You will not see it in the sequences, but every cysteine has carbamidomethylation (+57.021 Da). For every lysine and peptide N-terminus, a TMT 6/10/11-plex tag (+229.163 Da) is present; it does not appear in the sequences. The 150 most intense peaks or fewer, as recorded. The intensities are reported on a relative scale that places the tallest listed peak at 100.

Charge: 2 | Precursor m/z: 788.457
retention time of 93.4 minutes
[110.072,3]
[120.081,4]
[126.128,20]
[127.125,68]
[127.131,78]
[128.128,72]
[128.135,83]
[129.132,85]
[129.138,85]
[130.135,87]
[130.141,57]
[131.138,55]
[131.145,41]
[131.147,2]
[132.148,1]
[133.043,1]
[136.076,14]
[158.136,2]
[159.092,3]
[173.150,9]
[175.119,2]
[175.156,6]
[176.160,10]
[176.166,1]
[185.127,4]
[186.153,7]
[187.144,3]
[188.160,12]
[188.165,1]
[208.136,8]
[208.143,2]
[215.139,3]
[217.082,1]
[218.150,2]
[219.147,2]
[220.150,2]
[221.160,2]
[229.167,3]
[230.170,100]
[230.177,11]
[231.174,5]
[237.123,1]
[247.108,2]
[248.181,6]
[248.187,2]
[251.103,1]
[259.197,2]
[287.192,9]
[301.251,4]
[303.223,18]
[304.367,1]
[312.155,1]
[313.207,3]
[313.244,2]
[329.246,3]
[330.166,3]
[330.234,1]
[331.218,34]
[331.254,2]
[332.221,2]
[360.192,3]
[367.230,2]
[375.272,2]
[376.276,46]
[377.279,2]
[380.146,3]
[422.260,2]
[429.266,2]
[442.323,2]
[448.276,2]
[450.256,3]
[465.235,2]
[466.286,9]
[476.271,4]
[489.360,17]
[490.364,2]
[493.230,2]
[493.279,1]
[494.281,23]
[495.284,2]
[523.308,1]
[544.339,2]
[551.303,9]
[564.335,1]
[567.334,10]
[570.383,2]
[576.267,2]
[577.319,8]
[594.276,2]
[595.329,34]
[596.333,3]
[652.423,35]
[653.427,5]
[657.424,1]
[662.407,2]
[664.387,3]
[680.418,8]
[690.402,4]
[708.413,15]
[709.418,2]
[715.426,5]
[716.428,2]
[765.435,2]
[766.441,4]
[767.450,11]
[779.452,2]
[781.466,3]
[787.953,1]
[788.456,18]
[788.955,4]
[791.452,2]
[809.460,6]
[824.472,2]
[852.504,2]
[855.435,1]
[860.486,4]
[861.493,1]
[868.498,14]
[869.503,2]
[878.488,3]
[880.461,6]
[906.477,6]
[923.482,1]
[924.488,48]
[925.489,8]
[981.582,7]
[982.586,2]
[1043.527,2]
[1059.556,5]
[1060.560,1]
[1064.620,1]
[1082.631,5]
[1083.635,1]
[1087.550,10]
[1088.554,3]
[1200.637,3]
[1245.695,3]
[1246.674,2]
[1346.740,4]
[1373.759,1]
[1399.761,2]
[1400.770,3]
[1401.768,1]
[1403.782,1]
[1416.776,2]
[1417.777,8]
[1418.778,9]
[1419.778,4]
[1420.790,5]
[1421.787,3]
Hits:
1. TYTLTDYLK (99%)
Modifications: only the fixed ones
Molecular formula: C68[13C]8H120N12[15N]2O21
Matched intensity: 83%
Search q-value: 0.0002
Protein: Dipeptidyl peptidase 4 (DPP4, P27487)
Residues: 42-50
Taxon: Homo sapiens
Observed mass: 1574.899 Da
What each peak is:
ion	m/z
y1	376.276
y2	489.360
y3	652.423
y4	767.450
y5	868.498
y6	981.582
y7	1082.631
y8	1245.695
b1	331.218
b2	494.281
b3	595.329
b4	708.413
b5	809.460
b6	924.488
b7	1087.550
b8	1200.637
y7-H2O	1064.620
b2-H2O	476.271
b3-H2O	577.319
b4-H2O	690.402
b5-H2O	791.452
b6-H2O	906.477
a1	303.223
a2	466.286
a3	567.334
a4	680.418
a5	781.466
a7	1059.556
precursor-H2O++	779.452
precursor++	788.456
internal TL-CO	187.144
internal TL	215.139
internal TD	217.082
internal LTD-H2O	312.155
internal LTD	330.166
internal TDY	380.146
internal LTDY	493.230
imm(Y)	136.076
whole tag	230.170
tag reporter	126.128
tag reporter	127.125
tag reporter	127.131
tag reporter	128.128
tag reporter	128.135
tag reporter	129.132
tag reporter	129.138
tag reporter	130.135
tag reporter	130.141
tag reporter	131.138
tag reporter	131.145
tag reporter	131.147
tag reporter M+1	132.148
whole tag M+1	231.174
b1 M+1	332.221
y1 M+1	377.279
y2 M+1	490.364
b2 M+1	495.284
b3 M+1	596.333
y3 M+1	653.427
b4 M+1	709.418
precursor++ M+1	788.955
y5 M+1	869.503
b6 M+1	925.489
y6 M+1	982.586
a7 M+1	1060.560
y7 M+1	1083.635
b7 M+1	1088.554

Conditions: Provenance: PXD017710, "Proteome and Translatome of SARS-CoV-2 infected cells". Sample: Homo sapiens. Experimental condition: run type: fraction series; material: cells; fraction: 5. Peptides were produced with trypsin as the protease. Acquired on Q Exactive HF with HCD.